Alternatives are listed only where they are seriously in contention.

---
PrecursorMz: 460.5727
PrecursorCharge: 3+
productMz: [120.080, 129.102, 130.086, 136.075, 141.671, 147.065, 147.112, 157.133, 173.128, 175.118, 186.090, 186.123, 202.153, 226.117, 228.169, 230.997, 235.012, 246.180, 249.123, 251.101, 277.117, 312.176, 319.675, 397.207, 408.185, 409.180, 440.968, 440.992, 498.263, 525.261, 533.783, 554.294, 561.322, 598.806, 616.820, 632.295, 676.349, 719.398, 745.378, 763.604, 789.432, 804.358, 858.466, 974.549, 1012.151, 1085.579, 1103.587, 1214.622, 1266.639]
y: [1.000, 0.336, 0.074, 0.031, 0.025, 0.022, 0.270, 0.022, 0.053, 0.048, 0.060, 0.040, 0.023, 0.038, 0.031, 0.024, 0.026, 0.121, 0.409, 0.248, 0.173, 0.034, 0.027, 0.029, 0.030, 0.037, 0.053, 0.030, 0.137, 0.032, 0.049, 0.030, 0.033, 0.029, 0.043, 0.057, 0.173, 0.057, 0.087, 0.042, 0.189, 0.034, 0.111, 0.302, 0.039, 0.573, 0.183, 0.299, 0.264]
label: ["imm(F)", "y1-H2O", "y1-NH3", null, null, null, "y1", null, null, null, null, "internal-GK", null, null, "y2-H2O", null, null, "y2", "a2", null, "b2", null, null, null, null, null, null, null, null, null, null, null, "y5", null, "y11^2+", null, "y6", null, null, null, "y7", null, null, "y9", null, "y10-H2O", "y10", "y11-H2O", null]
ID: FEEGKLDDSIVK (99%)
Mods: none; Calculated mass: 1378.6980 Da; Precursor neutral mass: 1378.696 Da; Residues whose order the peaks leave open: G4-K5, D8-I10

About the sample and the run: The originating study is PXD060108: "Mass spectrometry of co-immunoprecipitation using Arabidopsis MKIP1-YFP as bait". Organism of origin: Arabidopsis thaliana. Sample conditions: strain: Col-0; extract: anti-YFP co-immunoprecipitate. The digesting enzyme was trypsin. Instrument = Q Exactive. Where isotope peaks gave a fragment's charge, it was converted to its singly charged m/z.